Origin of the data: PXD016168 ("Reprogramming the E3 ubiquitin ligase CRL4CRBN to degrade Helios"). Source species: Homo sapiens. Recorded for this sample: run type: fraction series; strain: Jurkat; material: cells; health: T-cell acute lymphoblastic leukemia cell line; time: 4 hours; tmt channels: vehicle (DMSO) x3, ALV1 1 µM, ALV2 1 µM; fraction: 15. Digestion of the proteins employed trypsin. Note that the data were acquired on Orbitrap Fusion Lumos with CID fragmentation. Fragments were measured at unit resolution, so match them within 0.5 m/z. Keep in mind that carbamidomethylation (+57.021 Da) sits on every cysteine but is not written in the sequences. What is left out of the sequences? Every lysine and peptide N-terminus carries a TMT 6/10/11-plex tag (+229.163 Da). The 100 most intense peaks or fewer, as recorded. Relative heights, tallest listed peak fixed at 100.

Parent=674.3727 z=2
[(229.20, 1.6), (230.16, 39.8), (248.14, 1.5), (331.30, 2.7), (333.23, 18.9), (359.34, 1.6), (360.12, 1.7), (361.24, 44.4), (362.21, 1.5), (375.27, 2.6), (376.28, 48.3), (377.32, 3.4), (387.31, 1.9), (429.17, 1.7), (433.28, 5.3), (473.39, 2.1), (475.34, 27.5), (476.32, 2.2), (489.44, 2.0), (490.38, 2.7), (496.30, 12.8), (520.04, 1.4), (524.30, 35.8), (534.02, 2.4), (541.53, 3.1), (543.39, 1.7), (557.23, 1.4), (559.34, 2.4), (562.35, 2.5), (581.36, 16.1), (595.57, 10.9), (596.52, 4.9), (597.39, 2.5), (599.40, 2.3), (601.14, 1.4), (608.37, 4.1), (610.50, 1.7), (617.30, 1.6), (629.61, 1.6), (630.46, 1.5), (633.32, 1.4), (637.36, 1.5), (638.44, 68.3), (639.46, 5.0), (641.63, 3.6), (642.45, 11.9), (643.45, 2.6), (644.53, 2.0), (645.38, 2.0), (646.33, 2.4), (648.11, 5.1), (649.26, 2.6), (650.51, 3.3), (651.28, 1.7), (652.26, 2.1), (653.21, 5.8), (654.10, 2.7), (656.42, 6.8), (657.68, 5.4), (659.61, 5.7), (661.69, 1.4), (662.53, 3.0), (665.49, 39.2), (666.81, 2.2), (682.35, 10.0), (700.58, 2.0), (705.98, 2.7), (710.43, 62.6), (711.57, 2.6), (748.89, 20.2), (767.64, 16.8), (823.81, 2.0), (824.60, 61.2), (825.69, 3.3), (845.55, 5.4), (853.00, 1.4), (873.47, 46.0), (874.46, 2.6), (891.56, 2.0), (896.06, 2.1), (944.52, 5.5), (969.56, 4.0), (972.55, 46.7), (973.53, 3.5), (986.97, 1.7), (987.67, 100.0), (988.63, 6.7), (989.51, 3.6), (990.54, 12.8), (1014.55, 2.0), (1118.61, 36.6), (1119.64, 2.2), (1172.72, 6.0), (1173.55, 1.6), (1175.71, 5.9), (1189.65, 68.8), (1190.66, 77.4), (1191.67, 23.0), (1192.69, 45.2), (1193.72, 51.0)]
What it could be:
1. MYGEYVK (confidence 99%)
Mods: only the fixed ones
Elemental formula: C57[13C]8H100N10[15N]2O16S
Precursor mass error: -0.1 ppm
Intensity explained: 55%
Bonds covered: 6 of 6
Measured neutral mass: 1346.731 Da
Interpreted peaks: 376.28 (y1), 475.34 (y2), 638.44 (y3), 767.64 (y4), 824.60 (y5), 987.67 (y6), 361.24 (b1), 524.30 (b2), 581.36 (b3), 710.43 (b4), 873.47 (b5), 972.55 (b6), 969.56 (y6-H2O), 333.23 (a1), 496.30 (a2), 682.35 (a4), 944.52 (a6), 665.49 (precursor-H2O++), 362.21 (b1 iso1), 377.32 (y1 iso1), 476.32 (y2 iso1), 639.46 (y3 iso1), 711.57 (b4 iso1), 825.69 (y5 iso1), 874.46 (b5 iso1), 973.53 (b6 iso1), 988.63 (y6 iso1)